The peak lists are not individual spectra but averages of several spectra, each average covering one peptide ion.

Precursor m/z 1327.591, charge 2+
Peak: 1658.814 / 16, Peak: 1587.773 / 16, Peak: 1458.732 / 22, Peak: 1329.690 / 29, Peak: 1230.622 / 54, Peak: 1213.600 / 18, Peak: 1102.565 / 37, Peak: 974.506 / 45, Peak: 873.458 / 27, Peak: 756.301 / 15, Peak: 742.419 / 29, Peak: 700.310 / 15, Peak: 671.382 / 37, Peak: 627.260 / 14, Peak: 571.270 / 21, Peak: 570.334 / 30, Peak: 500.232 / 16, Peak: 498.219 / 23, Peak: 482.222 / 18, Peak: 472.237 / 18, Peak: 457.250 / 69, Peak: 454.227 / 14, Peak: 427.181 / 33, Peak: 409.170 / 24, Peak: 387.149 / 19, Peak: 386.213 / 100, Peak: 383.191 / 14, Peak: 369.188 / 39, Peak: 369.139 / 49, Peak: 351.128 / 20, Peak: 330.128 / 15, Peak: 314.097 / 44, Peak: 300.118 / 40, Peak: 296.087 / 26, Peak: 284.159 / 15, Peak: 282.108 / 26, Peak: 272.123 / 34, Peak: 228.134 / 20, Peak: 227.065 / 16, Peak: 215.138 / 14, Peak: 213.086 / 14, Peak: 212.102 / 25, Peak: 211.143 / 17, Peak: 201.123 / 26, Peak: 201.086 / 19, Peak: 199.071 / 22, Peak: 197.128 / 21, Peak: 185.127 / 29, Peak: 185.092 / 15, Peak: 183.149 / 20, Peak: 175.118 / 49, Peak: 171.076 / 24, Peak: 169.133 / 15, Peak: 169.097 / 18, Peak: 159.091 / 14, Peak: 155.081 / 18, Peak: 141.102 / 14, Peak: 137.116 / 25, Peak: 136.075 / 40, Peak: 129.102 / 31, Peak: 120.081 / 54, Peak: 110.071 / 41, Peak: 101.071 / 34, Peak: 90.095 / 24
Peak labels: 175.118: y1 | 386.213: y3 | 457.250: y4 | 570.334: y5 | 671.382: y6 | 742.419: y7 | 873.458: y8 | 974.506: y9 | 1102.565: y10 | 1230.622: y11 | 1329.690: y12 | 1458.732: y13 | 1587.773: y14 | 1658.814: y15 | 369.188: y3-NH3 | 1213.600: y11-NH3 | 330.128: int AEE | 101.071: Imm-Q
Best hit: MEGDM(ox)DTSLAEEVQQTMATLAPNR (prob. 0.60); M(ox)EGDMDTSLAEEVQQTMATLAPNR (prob. 0.35)

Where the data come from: The biological material was derived from Escherichia coli. Acquired with HCD fragmentation.